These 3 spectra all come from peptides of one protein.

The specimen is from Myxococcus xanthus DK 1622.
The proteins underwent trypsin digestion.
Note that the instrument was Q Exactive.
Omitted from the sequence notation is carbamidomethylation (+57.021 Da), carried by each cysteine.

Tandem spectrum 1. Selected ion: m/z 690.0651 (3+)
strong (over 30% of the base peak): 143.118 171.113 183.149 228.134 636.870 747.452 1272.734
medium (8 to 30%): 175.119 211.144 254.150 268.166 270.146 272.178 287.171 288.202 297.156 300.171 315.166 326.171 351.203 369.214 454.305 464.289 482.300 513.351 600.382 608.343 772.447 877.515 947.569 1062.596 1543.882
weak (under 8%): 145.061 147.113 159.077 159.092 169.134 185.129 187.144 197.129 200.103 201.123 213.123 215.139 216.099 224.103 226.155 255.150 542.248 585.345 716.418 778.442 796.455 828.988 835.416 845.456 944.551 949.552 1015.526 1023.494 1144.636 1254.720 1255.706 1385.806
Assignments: y11 (1272.734); internal PI-CO (183.149); b2 (171.113); a2 (143.118); y11(2+) (636.870); y6 (747.452); b3 (228.134); y5 (600.382); internal PI (211.144); internal PIGT (369.214); y16(2+) (877.515); y14(2+) (772.447); y9 (1062.596); b4 (315.166); internal PID (326.171); y8 (947.569); internal PIG (268.166); y4 (513.351); b4-H2O (297.156); internal PIGTI (482.300); y14 (1543.882); a4 (287.171); internal AGS (216.099); y12 (1385.806); internal TI-H2O (197.129); internal GS (145.061); internal TI-CO (187.144); internal TI (215.139); b9-H2O (778.442); internal SL (201.123); y11-NH3 (1255.706); b9 (796.455); y15(2+) (828.988); y1 (147.113); y11-H2O (1254.720); internal GT (159.077)
Peptide matches:
1. VAGSPIGTIPIDSLFSPIRK (0.99)

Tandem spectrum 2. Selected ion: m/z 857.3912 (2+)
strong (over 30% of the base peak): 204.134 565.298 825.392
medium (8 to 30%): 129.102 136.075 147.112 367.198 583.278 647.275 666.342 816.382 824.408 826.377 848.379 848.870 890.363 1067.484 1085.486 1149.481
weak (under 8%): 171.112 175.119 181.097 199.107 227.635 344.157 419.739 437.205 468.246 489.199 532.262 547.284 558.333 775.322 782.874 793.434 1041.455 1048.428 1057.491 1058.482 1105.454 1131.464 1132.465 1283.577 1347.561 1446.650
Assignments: parent-CH4SO(2+) (825.392); y5 (565.298); y2 (204.134); y3 (367.198); b10 (1149.481); b10-CH4SO (1085.486); y10 (1067.484); b5-CH4SO (583.278); y8 (824.408); imm Y (136.075); y1 (147.112); y6 (666.342); y1-H2O (129.102); parent-NH3(2+) (848.870); parent-H2O(2+) (848.379); b7 (890.363); b5 (647.275); b9 (1048.428); internal TP-H2O (181.097); b12-CH4SO (1283.577); b10-NH3 (1132.465); b10-H2O (1131.464); y4 (468.246); y5-H2O (547.284); internal TP (199.107); b13-CH4SO (1446.650); b4 (532.262); b8(2+) (489.199); b12 (1347.561); b14-H2O(2+) (775.322); internal TP-CO (171.112)
Peptide matches:
1. RM[Oxidation]EVDQDSATPTYGK (0.99)

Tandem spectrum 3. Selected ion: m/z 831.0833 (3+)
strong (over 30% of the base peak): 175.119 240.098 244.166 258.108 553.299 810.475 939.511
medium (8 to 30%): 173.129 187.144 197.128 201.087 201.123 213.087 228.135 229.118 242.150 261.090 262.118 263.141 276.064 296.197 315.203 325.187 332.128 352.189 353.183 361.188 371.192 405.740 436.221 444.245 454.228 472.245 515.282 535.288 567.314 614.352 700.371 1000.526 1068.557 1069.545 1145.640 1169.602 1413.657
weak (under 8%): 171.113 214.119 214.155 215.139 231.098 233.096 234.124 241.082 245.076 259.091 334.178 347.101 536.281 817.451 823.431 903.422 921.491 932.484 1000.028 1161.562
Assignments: y8 (810.475); y2 (244.166); y9 (939.511); b5-H2O (553.299); b2-H2O (240.098); b2 (258.108); y10 (1068.557); b4-H2O (454.228); y5 (515.282); internal PV (197.128); y6 (614.352); y3 (315.203); y11 (1169.602); b3-H2O (353.183); internal NF (262.118); internal TV (201.123); internal PVVAEA (567.314); internal TV-CO (173.129); internal PVV (296.197); b4 (472.245); internal QL (242.150); b3 (371.192); y8(2+) (405.740); internal ET-H2O (213.087); b6-H2O (700.371); y4 (444.245); internal FVN (361.188); internal LT-CO (187.144); internal AE (201.087); internal LT (215.139); internal VN (214.119); internal ET (231.098); b7 (817.451); internal DE (245.076); internal NF-CO (234.124); internal EE (259.091); internal VA (171.113); b2-NH3 (241.082); internal QL-CO (214.155)
Peptide matches:
1. EQLTVFVNFDETEEPVVAEAPK (0.99)

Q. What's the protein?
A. DNA-directed RNA polymerase subunit alpha (rpoA, Q1D748).

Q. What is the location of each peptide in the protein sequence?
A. RMEVDQDSATPTYGK (18-32), VAGSPIGTIPIDSLFSPIRK (166-185), EQLTVFVNFDETEEPVVAEAPK (229-250).

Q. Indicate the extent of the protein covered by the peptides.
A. The protein has 340 residues and they cover 57 of them (17%).